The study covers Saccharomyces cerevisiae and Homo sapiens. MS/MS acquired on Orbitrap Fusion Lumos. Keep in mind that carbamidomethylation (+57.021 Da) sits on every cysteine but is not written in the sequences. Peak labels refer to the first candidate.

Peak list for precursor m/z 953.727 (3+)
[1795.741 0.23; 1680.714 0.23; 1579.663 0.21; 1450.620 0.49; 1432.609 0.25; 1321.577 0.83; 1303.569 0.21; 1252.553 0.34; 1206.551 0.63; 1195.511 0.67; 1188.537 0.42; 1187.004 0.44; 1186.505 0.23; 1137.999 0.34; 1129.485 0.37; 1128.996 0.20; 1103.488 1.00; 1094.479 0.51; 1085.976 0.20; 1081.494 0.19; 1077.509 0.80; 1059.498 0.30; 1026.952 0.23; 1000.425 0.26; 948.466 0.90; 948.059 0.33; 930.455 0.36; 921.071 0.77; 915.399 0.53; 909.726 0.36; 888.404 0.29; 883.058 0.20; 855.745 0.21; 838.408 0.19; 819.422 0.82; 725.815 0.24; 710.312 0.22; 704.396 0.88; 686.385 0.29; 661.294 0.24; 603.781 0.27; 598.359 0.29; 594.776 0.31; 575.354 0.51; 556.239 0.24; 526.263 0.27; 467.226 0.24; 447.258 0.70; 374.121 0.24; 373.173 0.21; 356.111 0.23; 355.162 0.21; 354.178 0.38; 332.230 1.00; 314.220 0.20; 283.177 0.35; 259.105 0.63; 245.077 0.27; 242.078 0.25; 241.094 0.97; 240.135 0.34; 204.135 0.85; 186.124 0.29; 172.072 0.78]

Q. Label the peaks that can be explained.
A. 204.14 y2 +GK | 332.23 y3 +K | 447.26 y4 +D | 575.35 y5 +K | 704.40 y6 +E | 819.42 y7 +D | 948.47 y8 +E | 1077.51 y9 +E | 1206.55 y10 +E | 603.78 y10++ | 1321.58 y11 +D | 661.29 y11++ | 1450.62 y12 +E | 725.82 y12++ | 1579.66 y13 +E | 1680.71 y14 +T | 1795.74 y15 +D | 1103.49 y19++ | 172.07 b2 +NG | 259.11 b3 +S | 186.12 y2-H2O | 314.22 y3-H2O | 686.39 y6-H2O | 930.46 y8-H2O | 1059.50 y9-H2O | 1188.54 y10-H2O | 594.78 y10-H2O++ | 1303.57 y11-H2O | 1432.61 y12-H2O | 1094.48 y19-H2O++ | 1138.00 y20-H3PO4++ | 1195.51 y21-H3PO4++ | 241.09 b3-H2O | 242.08 b3-NH3 | 354.18 b4-H2O | 355.16 b4-NH3 | 556.24 b6-H3PO4 | 710.31 b8-H3PO4 | 838.41 b9-H3PO4 | 1081.49 b11-H3PO4 | 921.07 precursor-H3PO4+++ | 948.06 precursor-NH3+++ | 245.08 internal ED | 283.18 internal PGK | 356.11 internal EED-H2O | 373.17 internal DEK | 374.12 internal EED | 526.26 internal PGKQD

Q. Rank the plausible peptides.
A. NGSLDS[Phospho]PGKQDTEEDEEEDEKDKGK
Estimated confidence: almost certain, 99%

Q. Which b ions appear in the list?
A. b2 and b3.

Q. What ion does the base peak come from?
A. m/z 332.230 corresponds to y3, i.e. the last 3 residues (KGK), charge 1+.